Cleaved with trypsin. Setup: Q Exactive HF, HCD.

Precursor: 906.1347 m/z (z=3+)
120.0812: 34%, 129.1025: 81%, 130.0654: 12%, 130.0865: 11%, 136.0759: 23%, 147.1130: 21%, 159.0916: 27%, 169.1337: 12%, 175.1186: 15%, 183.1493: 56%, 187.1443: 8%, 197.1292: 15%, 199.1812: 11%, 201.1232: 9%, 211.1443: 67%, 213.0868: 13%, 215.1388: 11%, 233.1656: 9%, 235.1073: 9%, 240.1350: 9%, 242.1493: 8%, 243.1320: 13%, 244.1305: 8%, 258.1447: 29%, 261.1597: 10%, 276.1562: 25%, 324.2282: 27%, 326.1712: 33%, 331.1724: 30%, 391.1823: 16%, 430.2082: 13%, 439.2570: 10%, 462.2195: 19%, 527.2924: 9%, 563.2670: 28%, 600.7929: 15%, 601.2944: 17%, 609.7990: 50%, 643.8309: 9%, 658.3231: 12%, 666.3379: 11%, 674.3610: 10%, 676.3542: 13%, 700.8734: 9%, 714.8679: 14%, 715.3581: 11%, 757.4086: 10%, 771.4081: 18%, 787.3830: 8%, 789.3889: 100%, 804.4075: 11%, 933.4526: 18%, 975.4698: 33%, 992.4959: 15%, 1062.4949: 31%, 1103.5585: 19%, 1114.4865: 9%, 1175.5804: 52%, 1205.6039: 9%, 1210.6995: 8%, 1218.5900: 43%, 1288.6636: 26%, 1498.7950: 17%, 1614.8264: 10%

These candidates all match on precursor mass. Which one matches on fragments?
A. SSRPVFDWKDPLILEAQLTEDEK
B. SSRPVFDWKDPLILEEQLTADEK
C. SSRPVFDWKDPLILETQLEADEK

Option B, SSRPVFDWKDPLILEEQLTADEK. How many b and y ions does each candidate match? 19 for A, 23 for B and 20 for C.

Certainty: 0.99
Labelled peaks: 120.0812 -> Imm-F, 129.1025 -> y1-H2O, 130.0865 -> y1-NH3, 147.1130 -> y1, 159.0916 -> Imm-W, 169.1337 -> internal PV-CO, 183.1493 -> internal PL-CO, 187.1443 -> internal LT-CO, 197.1292 -> internal PV, 211.1443 -> internal PL, 213.0868 -> internal DP, 215.1388 -> internal LT, 242.1493 -> internal QL, 243.1320 -> internal LE, 244.1305 -> internal KD, 258.1447 -> y2-H2O, 276.1562 -> y2, 324.2282 -> internal PLI, 326.1712 -> internal DPL, 331.1724 -> b3, 391.1823 -> y3, 430.2082 -> internal DWK, 439.2570 -> internal DPLI, 462.2195 -> y4, 527.2924 -> b5, 563.2670 -> y5, 600.7929 -> b10-H2O++, 601.2944 -> b10-H2O++ 13C, 609.7990 -> b10++, 658.3231 -> b11++, 674.3610 -> b6, 676.3542 -> y6, 714.8679 -> b12++, 771.4081 -> b13++, 787.3830 -> y7-NH3, 789.3889 -> b7, 804.4075 -> y7, 933.4526 -> y8, 975.4698 -> b8, 1062.4949 -> y9, 1103.5585 -> b9, 1175.5804 -> y10, 1218.5900 -> b10, 1288.6636 -> y11, 1498.7950 -> y13